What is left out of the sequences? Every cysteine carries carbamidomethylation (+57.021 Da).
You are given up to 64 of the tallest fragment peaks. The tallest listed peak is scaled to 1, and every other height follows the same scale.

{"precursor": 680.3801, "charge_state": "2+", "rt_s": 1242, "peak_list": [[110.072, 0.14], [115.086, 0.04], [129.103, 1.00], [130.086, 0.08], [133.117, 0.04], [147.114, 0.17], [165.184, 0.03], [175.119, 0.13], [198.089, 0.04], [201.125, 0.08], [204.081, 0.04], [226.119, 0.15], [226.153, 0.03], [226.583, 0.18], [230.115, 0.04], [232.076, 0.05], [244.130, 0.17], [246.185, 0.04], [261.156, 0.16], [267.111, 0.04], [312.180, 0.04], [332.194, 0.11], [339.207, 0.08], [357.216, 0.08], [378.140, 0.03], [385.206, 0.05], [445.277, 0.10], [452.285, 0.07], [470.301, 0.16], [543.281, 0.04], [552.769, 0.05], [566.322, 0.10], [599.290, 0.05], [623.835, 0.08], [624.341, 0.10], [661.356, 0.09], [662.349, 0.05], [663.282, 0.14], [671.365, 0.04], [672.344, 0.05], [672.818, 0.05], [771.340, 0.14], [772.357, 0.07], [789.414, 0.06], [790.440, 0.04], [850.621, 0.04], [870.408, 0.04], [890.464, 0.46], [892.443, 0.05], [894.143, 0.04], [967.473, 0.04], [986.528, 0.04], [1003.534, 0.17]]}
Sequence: IDKITQTDLANK
Conf.: secure, 99%
Modified residues: none
Monoisotopic mass: 1358.7405 Da
Precursor mass error: +3.7 ppm
Bonds covered: 10 of 11
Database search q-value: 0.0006
From protein: Protein TIC 214 (TIC214, P56785)
Protein positions: 1382-1393
Species: Arabidopsis thaliana
Residues the ladder does not order: T7-D8
Marked peaks: 147.114 is y1 +K, 261.156 is y2 +N, 332.194 is y3 +A, 445.277 is y4 +L, 661.356 is y6 +TD, 789.414 is y7 +Q, 890.464 is y8 +T, 1003.534 is y9 +I, 566.322 is y10++ +K, 623.835 is y11++ +D, 357.216 is b3 +IDK, 470.301 is b4 +I, 129.103 is y1-H2O, 130.086 is y1-NH3, 244.130 is y2-NH3, 543.281 is y5-NH3, 986.528 is y9-NH3, 339.207 is b3-H2O, 452.285 is b4-H2O, 201.125 is a2, 671.365 is precursor-H2O++, 230.115 is TQ internal, 624.341 is y11++ 13C

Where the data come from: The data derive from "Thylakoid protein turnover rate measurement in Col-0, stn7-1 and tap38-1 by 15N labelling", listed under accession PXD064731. The biological source of the sample is Arabidopsis thaliana. The sample: strain: Col-0; genotype: wild type; treatment: 15N metabolic labelling. The proteins underwent trypsin digestion. Mass spectrometer: Orbitrap Exploris 240. Fragmentation method: HCD.